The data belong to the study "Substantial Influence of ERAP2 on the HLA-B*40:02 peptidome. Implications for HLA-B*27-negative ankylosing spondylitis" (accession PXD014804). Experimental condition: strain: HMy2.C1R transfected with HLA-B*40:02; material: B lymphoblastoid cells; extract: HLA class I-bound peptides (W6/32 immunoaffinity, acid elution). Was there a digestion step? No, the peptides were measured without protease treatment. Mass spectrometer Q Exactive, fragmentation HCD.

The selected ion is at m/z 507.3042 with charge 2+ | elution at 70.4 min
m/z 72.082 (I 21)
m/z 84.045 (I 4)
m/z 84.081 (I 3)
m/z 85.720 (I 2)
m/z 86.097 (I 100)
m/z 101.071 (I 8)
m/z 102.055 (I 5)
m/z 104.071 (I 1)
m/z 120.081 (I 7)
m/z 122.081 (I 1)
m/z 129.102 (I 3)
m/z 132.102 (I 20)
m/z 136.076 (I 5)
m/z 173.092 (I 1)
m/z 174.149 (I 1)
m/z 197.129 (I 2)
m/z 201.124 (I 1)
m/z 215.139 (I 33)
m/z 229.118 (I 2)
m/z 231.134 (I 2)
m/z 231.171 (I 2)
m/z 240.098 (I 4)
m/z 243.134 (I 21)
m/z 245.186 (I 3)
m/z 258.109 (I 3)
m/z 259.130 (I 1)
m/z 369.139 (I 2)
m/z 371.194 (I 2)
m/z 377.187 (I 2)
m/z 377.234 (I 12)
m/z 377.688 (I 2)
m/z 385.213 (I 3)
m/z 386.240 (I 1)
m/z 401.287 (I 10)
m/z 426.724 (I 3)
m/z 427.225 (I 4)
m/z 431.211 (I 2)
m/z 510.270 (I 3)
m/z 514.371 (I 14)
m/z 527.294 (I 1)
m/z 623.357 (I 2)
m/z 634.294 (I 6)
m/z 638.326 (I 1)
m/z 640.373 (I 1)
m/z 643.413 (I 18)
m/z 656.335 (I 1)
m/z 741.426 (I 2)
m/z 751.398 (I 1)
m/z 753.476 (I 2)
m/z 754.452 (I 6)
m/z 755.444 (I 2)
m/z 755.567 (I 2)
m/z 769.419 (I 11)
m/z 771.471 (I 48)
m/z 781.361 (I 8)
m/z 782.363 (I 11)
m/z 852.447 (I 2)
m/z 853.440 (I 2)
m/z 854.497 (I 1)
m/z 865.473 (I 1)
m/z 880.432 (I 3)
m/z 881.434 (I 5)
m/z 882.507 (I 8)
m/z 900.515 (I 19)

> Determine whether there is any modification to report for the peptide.
No, nothing to report.

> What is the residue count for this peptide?
Length: 8 residues.

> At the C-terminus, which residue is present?
L/I, that is, leucine or isoleucine.

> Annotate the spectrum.
y1 +L = 132.102; y2 +I = 245.186; y3 +R = 401.287; y4 +I = 514.371; y5 +E = 643.413; y6 +Q = 771.471; y6^2+ = 386.240; y7 +E = 900.515; b2 +IE = 243.134; b3 +Q = 371.194; b6 +EIR = 769.419; b6^2+ = 385.213; b7 +I = 882.507; y6-NH3 = 754.452; y6-H2O^2+ = 377.234; b7-NH3 = 865.473; a2 = 215.139; a6 = 741.426; int. EQ-H2O = 240.098; int. EQ = 258.109; int. QEIR = 527.294; immonium E-H2O = 84.045; immonium L/I = 86.097; immonium Q = 101.071; immonium E = 102.055

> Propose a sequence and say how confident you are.
IEQEIRIL
Posterior probability: 85%
Other contenders: LEQERILL (15%)
The fragments do not clearly separate these candidates.

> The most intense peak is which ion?
Ion: immonium L/I. m/z: 86.097. Corresponds to the immonium ion of leucine or isoleucine.

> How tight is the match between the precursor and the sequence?
Theoretical m/z = 507.3031, thus error = +2.1 ppm.